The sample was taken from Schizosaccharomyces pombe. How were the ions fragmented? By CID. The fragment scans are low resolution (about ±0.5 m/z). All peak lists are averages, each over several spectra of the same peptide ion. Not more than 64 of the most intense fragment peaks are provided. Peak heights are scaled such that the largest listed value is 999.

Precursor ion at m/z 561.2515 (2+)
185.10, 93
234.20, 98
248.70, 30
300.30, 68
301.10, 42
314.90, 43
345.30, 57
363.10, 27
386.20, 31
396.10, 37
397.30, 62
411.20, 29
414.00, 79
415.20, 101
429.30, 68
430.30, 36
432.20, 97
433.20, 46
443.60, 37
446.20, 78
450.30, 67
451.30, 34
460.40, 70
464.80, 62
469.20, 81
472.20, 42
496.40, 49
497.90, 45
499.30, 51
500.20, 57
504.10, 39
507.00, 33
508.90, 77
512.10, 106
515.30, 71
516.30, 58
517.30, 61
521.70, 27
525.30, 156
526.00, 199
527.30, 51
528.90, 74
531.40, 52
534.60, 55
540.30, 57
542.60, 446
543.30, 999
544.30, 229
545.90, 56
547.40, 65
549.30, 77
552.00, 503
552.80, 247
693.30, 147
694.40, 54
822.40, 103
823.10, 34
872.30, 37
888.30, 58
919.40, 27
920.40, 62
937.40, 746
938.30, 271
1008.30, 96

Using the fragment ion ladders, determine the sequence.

Precursor m/z 561.2515, charge 2+, neutral mass 1120.488 Da.

y ions in order from the C-terminus, measured from water plus a proton (19.018):
y2 234.20: +215.18 = a gap that may be K/Q + S, or N + T (this step gives no order)
y3 363.10: +128.90 = E
y4 450.30: +87.20 = S
y6 693.30: +243.00 = a gap that may be D + K/Q, or E + N, or G + W, or R + S (this step gives no order)
y7 822.40: +129.10 = E
y8 937.40: +115.00 = D
y9 1008.30: +70.90 = A
How far from the last y ion to MH+? 113.20 = L/I

Reading from the N-terminal end, the b series starts at a proton (1.007):
b2 185.10: +184.09 = a gap that may be A + L/I, or P + S (this step gives no order)
b3 300.30: +115.20 = D
b4 429.30: +129.00 = E
b? 888.30: +459.00 = unidentified residues
What is left from the last b ion to MH+ less water: 215.19 = a gap that may be K/Q + S, or N + T (this step gives no order)

Reading, N- to C-terminus: LADE{243.00}SE{215.18} (unresolved stretches are given as masses). L = Leu or Ile.

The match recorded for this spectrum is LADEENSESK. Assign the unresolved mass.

EN accounts for the 243.00 gap (calc. 243.086).
SK accounts for the 215.18 gap (calc. 215.127).
Total: 1120.488 Da calculated, 1120.488 Da from the precursor.

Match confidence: 99%
Ion assignments: {"b2": 185.10, "y2": 234.20, "b3": 300.30, "y3": 363.10, "b4-H2O": 411.20, "b4": 429.30, "y4-H2O": 432.20, "y4": 450.30, "y8^2": 469.20, "b5-H2O": 540.30, "p-H2O^2": 552.00, "y6": 693.30, "y6 13C": 694.40, "y7": 822.40, "b8": 888.30, "y8-H2O": 919.40, "y8-NH3": 920.40, "y8": 937.40, "y8 13C": 938.30, "y9": 1008.30}